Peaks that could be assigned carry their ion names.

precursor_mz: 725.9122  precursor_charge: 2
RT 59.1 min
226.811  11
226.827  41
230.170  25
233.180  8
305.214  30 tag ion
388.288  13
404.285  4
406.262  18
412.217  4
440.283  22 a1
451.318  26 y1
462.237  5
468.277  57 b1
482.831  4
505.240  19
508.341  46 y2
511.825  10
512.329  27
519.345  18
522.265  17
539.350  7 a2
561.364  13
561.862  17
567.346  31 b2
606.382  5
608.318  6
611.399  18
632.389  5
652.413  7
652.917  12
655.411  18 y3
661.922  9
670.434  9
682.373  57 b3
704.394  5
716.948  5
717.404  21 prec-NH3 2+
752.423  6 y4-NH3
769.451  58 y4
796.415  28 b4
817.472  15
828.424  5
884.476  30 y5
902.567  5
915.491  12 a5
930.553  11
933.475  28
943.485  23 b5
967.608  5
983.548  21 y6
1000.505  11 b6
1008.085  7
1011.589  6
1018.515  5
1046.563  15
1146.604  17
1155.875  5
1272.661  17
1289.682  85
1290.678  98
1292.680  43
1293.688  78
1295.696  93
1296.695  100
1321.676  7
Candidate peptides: {"[TMTpro]-YVDNFGK[TMTpro]": "confident, 99%"}
Elemental formula: C55[13C]14H105N11[15N]4O18 | Theoretical neutral mass: 1449.8113 Da | Precursor mass error: -1.0 ppm | Explained intensity: 34% | Cleavages seen: 6 of 6 | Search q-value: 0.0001

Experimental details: Enzymatic digestion was performed using trypsin. Instrument for these spectra: Orbitrap Fusion Lumos.